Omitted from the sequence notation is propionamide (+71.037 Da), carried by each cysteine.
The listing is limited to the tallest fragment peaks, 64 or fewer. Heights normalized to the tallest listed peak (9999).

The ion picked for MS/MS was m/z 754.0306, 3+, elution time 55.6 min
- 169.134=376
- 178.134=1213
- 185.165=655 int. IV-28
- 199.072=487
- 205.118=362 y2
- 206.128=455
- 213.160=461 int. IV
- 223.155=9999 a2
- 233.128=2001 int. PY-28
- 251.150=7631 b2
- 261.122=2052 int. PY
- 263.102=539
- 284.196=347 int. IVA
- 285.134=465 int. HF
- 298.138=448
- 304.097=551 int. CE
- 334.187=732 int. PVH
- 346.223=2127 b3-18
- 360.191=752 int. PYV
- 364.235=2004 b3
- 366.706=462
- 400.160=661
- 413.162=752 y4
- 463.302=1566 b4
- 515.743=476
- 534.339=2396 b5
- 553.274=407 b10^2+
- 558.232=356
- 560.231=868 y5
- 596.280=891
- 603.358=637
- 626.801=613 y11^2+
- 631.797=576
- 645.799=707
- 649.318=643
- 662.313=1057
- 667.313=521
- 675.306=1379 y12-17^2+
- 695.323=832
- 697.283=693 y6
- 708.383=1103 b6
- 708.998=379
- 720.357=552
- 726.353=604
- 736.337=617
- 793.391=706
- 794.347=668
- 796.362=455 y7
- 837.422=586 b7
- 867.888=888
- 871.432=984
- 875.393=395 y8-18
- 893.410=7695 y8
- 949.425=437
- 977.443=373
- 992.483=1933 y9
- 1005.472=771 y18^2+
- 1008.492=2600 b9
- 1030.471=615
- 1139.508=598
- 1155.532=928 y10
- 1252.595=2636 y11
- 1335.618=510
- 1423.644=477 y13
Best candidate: HIIVACEGNPYVPVHFDASV with a sodium ion in place of a proton (+21.982 Da); the site is not settled
Est. probability: 0.90

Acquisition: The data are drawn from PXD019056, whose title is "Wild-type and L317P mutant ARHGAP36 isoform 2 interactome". The sample derives from Mus musculus. Recorded for this sample: strain: NIH-3T3; material: fibroblast cells; treatment: retroviral transduction of ARHGAP36-LAP; time: 24 hours after transduction; medium: DMEM with 10% calf serum; extract: LAP tandem affinity purification (anti-GFP and S-protein beads), on-bead digest. Digestion enzyme: trypsin.